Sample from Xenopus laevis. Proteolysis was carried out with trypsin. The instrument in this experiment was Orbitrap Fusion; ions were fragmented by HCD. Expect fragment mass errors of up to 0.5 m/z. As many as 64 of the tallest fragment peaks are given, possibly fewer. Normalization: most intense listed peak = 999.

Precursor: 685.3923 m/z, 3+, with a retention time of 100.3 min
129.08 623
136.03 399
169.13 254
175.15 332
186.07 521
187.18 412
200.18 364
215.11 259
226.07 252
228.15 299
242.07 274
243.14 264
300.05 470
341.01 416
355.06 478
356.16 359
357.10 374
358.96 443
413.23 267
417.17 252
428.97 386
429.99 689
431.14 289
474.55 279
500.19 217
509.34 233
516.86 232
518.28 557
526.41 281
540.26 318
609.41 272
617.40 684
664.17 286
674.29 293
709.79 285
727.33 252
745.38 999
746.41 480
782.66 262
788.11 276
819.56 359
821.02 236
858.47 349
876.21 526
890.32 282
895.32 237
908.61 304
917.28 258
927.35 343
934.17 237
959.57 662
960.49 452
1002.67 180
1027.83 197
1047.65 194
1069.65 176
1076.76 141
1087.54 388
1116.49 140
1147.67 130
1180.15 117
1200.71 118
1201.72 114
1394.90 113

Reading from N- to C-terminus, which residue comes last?
Arginine, i.e. R.

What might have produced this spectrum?
GQNLLLTNLQTIQVTLER (high)

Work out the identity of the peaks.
{"169.13": "b2-NH3", "175.15": "y1", "186.07": "b2", "300.05": "b3", "413.23": "b4", "417.17": "y3", "429.99": "y7^2", "500.19": "y4-H2O", "509.34": "b5-NH3", "518.28": "y4", "526.41": "b5", "617.40": "y5", "727.33": "y6-H2O", "745.38": "y6", "746.41": "y6+i", "819.56": "b15^2", "858.47": "y7", "876.21": "b16^2", "959.57": "y8", "960.49": "y8+i", "1087.54": "y9", "1200.71": "y10"}

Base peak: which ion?
What appears at m/z 745.38 is y6, namely the last 6 residues (QVTLER), charge 1+.